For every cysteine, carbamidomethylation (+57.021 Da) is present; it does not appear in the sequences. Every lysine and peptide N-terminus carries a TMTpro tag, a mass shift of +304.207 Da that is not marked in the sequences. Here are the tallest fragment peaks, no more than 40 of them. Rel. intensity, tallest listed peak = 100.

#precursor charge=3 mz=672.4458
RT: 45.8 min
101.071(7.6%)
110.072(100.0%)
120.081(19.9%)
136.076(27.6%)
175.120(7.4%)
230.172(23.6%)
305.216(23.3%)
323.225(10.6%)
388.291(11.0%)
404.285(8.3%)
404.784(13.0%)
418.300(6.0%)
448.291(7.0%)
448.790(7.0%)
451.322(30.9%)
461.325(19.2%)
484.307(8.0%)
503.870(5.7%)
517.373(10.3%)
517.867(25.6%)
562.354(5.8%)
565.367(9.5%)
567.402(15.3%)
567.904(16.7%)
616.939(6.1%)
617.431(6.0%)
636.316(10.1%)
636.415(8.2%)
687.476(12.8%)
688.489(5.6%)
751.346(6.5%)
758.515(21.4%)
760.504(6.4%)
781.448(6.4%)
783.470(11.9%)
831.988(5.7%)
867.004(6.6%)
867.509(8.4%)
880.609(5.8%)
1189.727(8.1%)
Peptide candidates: {"KAILVVFANK": "99%"}
Modifications: only the fixed ones; Elemental formula: C77[13C]21H166N16[15N]6O21; Calculated mass: 2014.3125 Da; Mass error: +1.5 ppm; Matched intensity: 34%; Bonds covered: 7 of 9; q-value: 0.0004; From protein: ADP-ribosylation factor-like protein 1 (Arl1, P61211); Protein's organism: Mus musculus; Neutral mass: 2014.316 Da; Residues the ladder does not order: K1-A2, F7-A8
Peak assignments:
y(1) 451.322
b(4)^2 517.867
cleaved tag 305.216
imm(F) 120.081
b(3)^2 461.325
b(5)^2+i 567.904
b(5)^2 567.402
b(2)^2 404.784
y(4) 783.470
y(2) 565.367
b(6)^2 616.939

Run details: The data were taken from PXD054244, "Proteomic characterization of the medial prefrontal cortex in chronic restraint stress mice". The specimen is from Mus musculus. Sample details: material: medial prefrontal cortex. Protease for the digest: trypsin. Source instrument: Orbitrap Fusion Lumos.